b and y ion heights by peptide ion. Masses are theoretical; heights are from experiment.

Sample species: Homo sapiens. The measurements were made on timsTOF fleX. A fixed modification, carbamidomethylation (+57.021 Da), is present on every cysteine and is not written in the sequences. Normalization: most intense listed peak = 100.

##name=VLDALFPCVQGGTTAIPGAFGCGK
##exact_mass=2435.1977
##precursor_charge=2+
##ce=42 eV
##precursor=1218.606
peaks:
421.186   72 (y(4))
512.308   100 (b(5))
568.255   57 (y(5))
659.376   25 (b(6))
793.366   88 (y(8))
906.450   48 (y(9))
977.487   29 (y(10))
1015.528   43 (b(9))
1643.846   50 (b(16))

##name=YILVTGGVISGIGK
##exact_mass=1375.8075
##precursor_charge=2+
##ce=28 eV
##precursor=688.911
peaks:
277.155   72 (b(2))
390.239   33 (b(3))
461.272   46 (y(5))
489.307   36 (b(4))
574.356   36 (y(6))
590.355   35 (b(5))
673.424   53 (y(7))
730.446   36 (y(8))
787.467   100 (y(9))
803.466   75 (b(8))
888.515   48 (y(10))
916.550   62 (b(9))
987.583   96 (y(11))
1003.582   34 (b(10))
1100.667   82 (y(12))

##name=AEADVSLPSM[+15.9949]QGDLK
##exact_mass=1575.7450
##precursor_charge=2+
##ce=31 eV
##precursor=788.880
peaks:
387.151   93 (b(4))
486.219   57 (b(5))
573.251   45 (b(6))
686.336   29 (b(7))
891.424   100 (y(8))
1004.508   65 (y(9))
1017.456   25 (b(10))
1376.673   74 (y(13))
1430.647   25 (b(14))

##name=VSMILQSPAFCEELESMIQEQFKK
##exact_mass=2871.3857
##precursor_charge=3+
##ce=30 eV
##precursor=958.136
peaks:
431.232   72 (b(4))
544.316   39 (b(5))
672.375   100 (b(6))
759.407   80 (b(7))
1057.500   90 (y(17)(2+))
1101.016   81 (y(18)(2+))
1165.046   67 (y(19)(2+))
1221.588   44 (y(20)(2+))

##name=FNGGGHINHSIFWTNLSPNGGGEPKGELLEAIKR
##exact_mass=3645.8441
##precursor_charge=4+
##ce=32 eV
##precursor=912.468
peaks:
487.335   58 (y(4))
511.234   84 (b(10)(2+))
567.776   61 (b(11)(2+))
627.382   55 (y(11)(2+))
641.310   100 (b(12)(2+))
734.349   87 (b(13)(2+))
797.369   89 (b(8))
882.984   61 (y(17)(2+))
898.437   73 (b(16)(2+))
941.953   36 (b(17)(2+))
1040.063   29 (y(20)(2+))
1090.587   68 (y(21)(2+))
1183.627   77 (y(22)(2+))
1257.161   48 (y(23)(2+))
1281.612   33 (b(12))
1580.765   9 (b(30)(2+))

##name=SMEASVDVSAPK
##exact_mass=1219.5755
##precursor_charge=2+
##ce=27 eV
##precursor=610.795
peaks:
244.166   54 (y(2))
315.203   31 (y(3))
348.122   100 (b(3))
402.235   33 (y(4))
419.159   26 (b(4))
501.303   42 (y(5))
506.192   26 (b(5))
616.330   46 (y(6))
715.398   43 (y(7))
802.430   68 (y(8))
819.355   25 (b(8))
873.468   58 (y(9))
906.387   32 (b(9))
1002.510   70 (y(10))

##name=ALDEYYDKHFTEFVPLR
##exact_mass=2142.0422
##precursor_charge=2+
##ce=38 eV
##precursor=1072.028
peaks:
592.261   16 (b(5))
631.393   86 (y(5))
760.435   16 (y(6))
870.352   100 (b(7))
998.447   46 (b(8))
1273.705   18 (y(10))

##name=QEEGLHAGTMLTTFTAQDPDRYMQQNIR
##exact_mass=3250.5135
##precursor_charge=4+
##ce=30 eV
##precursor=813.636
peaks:
462.215   98 (b(9)(2+))
634.801   57 (b(12)(2+))
660.828   55 (y(10)(2+))
782.370   75 (y(12)(2+))
809.383   100 (b(15)(2+))
817.889   36 (y(13)(2+))
868.413   64 (y(14)(2+))
923.422   17 (b(9))
941.947   16 (y(15)(2+))
966.444   40 (b(18)(2+))
992.471   35 (y(16)(2+))
1042.995   7 (y(17)(2+))

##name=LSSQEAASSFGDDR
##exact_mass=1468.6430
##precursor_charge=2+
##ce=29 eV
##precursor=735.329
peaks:
290.146   62 (y(2))
416.214   43 (b(4))
462.194   52 (y(4))
545.257   87 (b(5))
609.263   45 (y(5))
616.294   55 (b(6))
687.331   80 (b(7))
696.295   59 (y(6))
774.363   100 (b(8))
783.327   8 (y(7))
854.364   48 (y(8))
861.395   45 (b(9))
925.401   87 (y(9))
1054.444   42 (y(10))
1182.502   55 (y(11))
1269.534   39 (y(12))

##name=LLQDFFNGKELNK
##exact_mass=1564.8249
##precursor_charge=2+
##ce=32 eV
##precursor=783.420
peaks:
470.261   99 (b(4))
617.329   100 (b(5))
631.377   44 (y(5))
802.442   59 (y(7))
949.510   60 (y(8))
1096.579   65 (y(9))
1305.684   51 (b(11))
1339.664   63 (y(11))
1419.727   28 (b(12))

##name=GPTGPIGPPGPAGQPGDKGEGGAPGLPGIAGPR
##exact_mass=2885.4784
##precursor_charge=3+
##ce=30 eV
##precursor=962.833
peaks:
523.287   55 (b(6))
667.389   100 (y(7))
934.547   57 (y(10))
1305.691   24 (y(15))
1338.680   58 (b(16))

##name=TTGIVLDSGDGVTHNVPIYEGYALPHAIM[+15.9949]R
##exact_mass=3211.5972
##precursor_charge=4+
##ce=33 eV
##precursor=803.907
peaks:
203.103   10 (b(2))
260.124   55 (b(3))
322.154   5 (y(2))
322.171   4 (y(5)(2+))
370.697   19 (y(6)(2+))
373.208   100 (b(4))
427.239   15 (y(7)(2+))
435.238   6 (y(3))
462.758   15 (y(8)(2+))
472.277   79 (b(5))
506.276   22 (y(4))
544.289   8 (y(9)(2+))
572.800   32 (y(10)(2+))
585.361   35 (b(6))
637.322   7 (y(11)(2+))
643.334   22 (y(5))
677.336   8 (b(14)(2+))
700.388   20 (b(7))
718.853   25 (y(12)(2+))
734.357   6 (b(15)(2+))
740.387   94 (y(6))
775.395   10 (y(13)(2+))
783.892   22 (b(16)(2+))
787.420   17 (b(8))
823.922   57 (y(14)(2+))
832.418   5 (b(17)(2+))
844.441   5 (b(9))
853.471   20 (y(7))
873.456   13 (y(15)(2+))
888.960   7 (b(18)(2+))
924.508   15 (y(8))
930.477   5 (y(16)(2+))
959.468   8 (b(10))
999.007   7 (y(17)(2+))
1016.490   3 (b(11))
1035.013   6 (b(20)(2+))
1049.531   12 (y(18)(2+))
1063.524   8 (b(21)(2+))
1087.572   6 (y(9))
1099.065   6 (y(19)(2+))
1115.558   1 (b(12))
1127.576   6 (y(20)(2+))
1144.593   10 (y(10))
1145.055   6 (b(22)(2+))
1180.574   9 (b(23)(2+))
1185.089   7 (y(21)(2+))
1213.600   12 (y(22)(2+))
1216.606   1 (b(13))
1257.116   6 (y(23)(2+))
1273.636   5 (y(11))
1314.629   7 (y(24)(2+))
1371.171   5 (y(25)(2+))
1420.705   6 (y(26)(2+))
1436.699   3 (y(12))
1549.783   1 (y(13))
1566.776   1 (b(16))
1646.836   2 (y(14))